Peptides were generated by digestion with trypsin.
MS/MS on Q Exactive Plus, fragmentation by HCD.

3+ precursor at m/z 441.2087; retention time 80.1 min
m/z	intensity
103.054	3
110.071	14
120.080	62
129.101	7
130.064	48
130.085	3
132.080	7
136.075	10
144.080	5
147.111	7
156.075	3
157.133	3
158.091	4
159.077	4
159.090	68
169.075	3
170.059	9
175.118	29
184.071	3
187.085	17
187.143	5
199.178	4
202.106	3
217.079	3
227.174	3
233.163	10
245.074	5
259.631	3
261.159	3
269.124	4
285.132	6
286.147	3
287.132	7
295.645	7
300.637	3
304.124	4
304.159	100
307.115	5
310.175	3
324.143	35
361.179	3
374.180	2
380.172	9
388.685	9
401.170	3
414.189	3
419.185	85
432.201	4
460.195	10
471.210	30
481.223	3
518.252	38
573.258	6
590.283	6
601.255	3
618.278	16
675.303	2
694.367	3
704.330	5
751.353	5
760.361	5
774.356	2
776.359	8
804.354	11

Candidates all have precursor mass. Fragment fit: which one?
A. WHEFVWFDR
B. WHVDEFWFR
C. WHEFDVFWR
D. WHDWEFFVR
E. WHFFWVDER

Answer E: WHFFWVDER. The matched b and y ions number 3 for A, 2 for B, 4 for C, 2 for D and 10 for E.

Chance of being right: 0.99
Ion assignments: immonium H at 110.071 | immonium F at 120.080 | y1-NH3 at 158.091 | immonium W at 159.090 | y1 at 175.118 | internal-DE-CO at 217.079 | internal-DE at 245.074 | y4^2 at 259.631 | internal-HF at 285.132 | y2-H2O at 286.147 | y2-NH3 at 287.132 | b4-H2O^2 at 300.637 | y2 at 304.159 | b2 at 324.143 | y3 at 419.185 | internal-HFF at 432.201 | b3 at 471.210 | internal-FFW at 481.223 | y4 at 518.252 | a4 at 590.283 | b4 at 618.278 | y5 at 704.330 | a5 at 776.359 | b5 at 804.354